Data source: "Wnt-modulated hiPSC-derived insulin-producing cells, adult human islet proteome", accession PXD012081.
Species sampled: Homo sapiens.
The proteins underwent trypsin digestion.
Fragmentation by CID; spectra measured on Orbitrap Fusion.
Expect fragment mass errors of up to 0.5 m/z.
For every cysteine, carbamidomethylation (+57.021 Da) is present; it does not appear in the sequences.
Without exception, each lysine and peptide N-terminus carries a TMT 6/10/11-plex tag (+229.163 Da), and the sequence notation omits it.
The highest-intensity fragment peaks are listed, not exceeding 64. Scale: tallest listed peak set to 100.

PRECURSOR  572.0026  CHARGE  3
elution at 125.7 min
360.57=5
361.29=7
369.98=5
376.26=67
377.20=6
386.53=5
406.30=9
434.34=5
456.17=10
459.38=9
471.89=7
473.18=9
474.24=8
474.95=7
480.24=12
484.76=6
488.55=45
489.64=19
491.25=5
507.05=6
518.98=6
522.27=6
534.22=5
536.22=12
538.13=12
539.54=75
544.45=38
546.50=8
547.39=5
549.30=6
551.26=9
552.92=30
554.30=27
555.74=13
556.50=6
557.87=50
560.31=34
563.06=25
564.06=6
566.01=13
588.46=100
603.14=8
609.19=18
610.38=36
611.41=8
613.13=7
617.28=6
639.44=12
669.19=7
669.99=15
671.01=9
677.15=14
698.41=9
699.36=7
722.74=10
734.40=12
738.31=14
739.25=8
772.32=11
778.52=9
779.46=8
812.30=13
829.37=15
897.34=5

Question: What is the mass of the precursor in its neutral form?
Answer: Take the m/z, subtract 1.00728, multiply what remains by 3, and you get 1712.986 Da.

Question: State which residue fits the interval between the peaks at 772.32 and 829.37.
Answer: Gap 57.05: glycine (G), residue mass 57.02.

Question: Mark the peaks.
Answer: 376.26 y1+, 377.20 y1+ M+1, 406.30 b6-H2O++, 471.89 y6++, 488.55 b7++, 539.54 y2+, 552.92 b8++, 566.01 prec-H2O+++, 588.46 b9++, 610.38 y3+, 611.41 y3+ M+1, 669.99 b10++, 738.31 y4+, 739.25 y4+ M+1, 772.32 b5+, 829.37 b6+

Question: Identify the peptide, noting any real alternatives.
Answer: SLQLTGFQAYK (0.99)

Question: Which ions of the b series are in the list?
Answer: b5, b6, b7, b8, b9 and b10.

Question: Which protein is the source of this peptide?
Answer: Vacuolar protein sorting-associated protein 11 homolog (VPS11, Q9H270), residues 74 to 84.